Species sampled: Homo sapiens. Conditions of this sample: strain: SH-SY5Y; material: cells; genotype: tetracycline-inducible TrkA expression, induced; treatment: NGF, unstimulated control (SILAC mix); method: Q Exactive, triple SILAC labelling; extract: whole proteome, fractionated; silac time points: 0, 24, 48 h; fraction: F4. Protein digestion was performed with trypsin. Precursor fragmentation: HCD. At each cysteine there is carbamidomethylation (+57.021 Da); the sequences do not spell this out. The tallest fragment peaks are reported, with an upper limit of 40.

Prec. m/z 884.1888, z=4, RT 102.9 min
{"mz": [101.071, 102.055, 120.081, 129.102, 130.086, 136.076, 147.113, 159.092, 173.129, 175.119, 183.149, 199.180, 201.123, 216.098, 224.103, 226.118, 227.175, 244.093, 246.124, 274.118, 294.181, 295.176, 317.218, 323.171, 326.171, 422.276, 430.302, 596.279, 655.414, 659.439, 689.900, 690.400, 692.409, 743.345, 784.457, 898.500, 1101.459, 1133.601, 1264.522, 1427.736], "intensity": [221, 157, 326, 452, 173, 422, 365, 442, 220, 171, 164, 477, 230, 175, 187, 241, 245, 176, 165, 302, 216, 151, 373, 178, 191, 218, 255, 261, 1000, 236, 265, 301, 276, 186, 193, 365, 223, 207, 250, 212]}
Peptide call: KPPVPLDWAEVQSQGEETNASDQQNEPQLGLK as its M+1 isotope
Probability correct: 0.85
Alternative assignments: another sequence or form, probability 0.15
PTMs: none; Molecular formula: C152H238N42O55; Calculated monoisotopic mass: 3531.7118 Da; Explained intensity: 44%; Protein: SUMO-activating enzyme subunit 2 (UBA2, Q9UBT2); Protein positions: 277-308; Organism: Homo sapiens; Stretches of unproven order: K1-V4, P5-E10, V11-Q24, P27-Q28, G30-L31
Annotated peaks: 101.07: imm. Q, 102.06: imm. E, 129.10: y1-H2O, 130.09: y1-NH3, 147.11: y1, 159.09: imm. W, 294.18: internal-PPV, 317.22: y3, 326.17: internal-PLD, 422.28: b4, 430.30: y4, 655.41: y6, 784.46: y7, 898.50: y8, 1133.60: b10